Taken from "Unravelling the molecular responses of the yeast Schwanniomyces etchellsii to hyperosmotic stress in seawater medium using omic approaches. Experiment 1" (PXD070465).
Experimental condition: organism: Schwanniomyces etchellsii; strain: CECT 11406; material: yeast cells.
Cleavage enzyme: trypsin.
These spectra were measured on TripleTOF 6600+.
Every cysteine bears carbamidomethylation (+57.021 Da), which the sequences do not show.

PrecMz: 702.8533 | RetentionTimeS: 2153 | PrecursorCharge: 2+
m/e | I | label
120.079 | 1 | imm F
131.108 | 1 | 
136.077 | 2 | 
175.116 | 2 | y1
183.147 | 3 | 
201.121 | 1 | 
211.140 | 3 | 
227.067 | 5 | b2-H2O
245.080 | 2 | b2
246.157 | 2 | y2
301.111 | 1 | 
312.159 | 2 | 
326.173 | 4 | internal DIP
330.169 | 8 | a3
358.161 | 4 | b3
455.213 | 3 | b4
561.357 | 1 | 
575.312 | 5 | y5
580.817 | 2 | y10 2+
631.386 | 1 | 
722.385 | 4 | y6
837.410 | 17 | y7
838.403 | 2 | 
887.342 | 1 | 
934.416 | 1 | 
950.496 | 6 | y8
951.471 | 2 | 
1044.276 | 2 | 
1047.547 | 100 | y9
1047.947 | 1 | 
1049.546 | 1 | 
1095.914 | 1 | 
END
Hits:
1. [Acetyl]-SDIPIDFSELAR	near certain
PTMs: acetylation on the N-terminus | Elemental formula: C62H97N15O22 | Theoretical neutral mass: 1403.6933 Da | Explained intensity: 87% | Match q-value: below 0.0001 | Neutral mass: 1403.692 Da | Order taken from the database: S1-D2, S8-L10